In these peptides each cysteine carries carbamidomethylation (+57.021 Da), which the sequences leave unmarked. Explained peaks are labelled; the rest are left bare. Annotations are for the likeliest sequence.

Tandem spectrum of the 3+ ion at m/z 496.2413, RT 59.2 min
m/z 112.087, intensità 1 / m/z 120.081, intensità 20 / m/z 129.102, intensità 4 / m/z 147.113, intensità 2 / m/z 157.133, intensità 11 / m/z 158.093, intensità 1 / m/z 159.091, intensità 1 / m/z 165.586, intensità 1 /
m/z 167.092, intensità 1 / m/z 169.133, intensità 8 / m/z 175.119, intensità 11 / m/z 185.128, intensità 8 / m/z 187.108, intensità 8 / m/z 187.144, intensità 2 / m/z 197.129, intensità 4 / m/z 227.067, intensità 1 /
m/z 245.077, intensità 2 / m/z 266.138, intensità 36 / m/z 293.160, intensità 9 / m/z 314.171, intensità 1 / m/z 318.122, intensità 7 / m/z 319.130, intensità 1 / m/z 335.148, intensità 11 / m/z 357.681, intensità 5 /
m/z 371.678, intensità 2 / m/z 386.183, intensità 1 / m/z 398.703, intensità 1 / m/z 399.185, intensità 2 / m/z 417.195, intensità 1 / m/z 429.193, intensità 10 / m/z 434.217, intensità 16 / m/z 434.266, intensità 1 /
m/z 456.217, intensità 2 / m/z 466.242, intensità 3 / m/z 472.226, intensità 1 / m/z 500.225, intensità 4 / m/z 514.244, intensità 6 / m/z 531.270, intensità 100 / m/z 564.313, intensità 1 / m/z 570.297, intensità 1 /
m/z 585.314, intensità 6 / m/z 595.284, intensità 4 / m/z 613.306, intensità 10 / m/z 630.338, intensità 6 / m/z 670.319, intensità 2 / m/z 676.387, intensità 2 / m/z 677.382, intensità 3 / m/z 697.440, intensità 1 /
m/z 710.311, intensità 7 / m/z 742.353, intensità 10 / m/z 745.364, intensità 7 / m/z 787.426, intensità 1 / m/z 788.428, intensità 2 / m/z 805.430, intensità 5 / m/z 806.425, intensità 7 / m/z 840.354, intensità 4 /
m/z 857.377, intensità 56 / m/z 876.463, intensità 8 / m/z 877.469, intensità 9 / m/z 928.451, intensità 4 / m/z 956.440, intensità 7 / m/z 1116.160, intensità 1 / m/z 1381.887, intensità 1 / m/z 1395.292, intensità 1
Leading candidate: no reliable match
Neutral mass: 1485.702 Da

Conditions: Source organism: Nematostella vectensis. Enzyme used for proteolysis: trypsin. Run on Q Exactive, fragmented with HCD.